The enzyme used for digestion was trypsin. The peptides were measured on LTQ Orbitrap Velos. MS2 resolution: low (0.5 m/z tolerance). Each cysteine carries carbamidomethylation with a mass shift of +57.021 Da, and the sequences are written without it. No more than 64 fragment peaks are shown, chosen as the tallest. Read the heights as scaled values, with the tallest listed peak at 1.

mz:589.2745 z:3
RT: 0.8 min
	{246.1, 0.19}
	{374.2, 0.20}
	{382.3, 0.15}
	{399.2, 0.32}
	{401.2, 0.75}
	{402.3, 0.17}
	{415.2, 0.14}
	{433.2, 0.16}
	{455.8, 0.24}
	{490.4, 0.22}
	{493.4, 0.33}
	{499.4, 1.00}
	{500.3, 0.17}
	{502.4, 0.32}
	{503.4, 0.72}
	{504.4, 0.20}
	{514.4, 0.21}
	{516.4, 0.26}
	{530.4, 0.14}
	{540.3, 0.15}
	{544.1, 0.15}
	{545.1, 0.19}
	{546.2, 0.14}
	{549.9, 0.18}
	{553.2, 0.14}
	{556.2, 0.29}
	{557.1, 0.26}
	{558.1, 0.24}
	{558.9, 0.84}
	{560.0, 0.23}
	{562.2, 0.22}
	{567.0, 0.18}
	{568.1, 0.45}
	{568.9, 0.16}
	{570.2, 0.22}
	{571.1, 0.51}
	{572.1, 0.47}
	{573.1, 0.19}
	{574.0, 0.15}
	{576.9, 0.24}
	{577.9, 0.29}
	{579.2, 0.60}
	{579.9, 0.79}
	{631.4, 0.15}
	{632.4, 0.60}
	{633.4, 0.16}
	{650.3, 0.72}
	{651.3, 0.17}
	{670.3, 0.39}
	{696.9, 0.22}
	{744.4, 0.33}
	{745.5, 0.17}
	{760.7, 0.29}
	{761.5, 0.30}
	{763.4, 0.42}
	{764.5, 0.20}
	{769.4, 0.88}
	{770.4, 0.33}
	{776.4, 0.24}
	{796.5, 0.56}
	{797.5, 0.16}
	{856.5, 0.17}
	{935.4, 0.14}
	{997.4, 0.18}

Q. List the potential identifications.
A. RPETDAVSM[Oxidation]LM[Oxidation]EQAR
Posterior probability: 99%

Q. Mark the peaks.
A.
- 499.4: y8^2
- 769.4: b7
- 558.9: b10^2
- 650.3: y5
- 503.4: y4
- 632.4: b11^2
- 796.5: b14^2
- 763.4: y6
- 670.3: b6
- 770.4: b7+i
- 493.4: b9-H2O^2
- 502.4: b9^2
- 455.8: y7^2
- 696.9: b12^2
- 764.5: y6+i
- 374.2: y3
- 504.4: y4+i
- 246.1: y2
- 549.9: b10-H2O^2
- 997.4: y8
- 856.5: b8
- 651.3: y5+i
- 382.3: y6^2

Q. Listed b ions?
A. b6, b7, b8, b9, b10, b11, b12 and b14.

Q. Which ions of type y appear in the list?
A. y2, y3, y4, y5, y6, y7 and y8.

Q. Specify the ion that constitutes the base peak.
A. At m/z 499.4 the ion is y8^2, which denotes the last 8 residues (SMLMEQAR), charge 2+.

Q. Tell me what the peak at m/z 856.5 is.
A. Peak at m/z 856.5, assigned b8: the first 8 residues (RPETDAVS), charge 1+.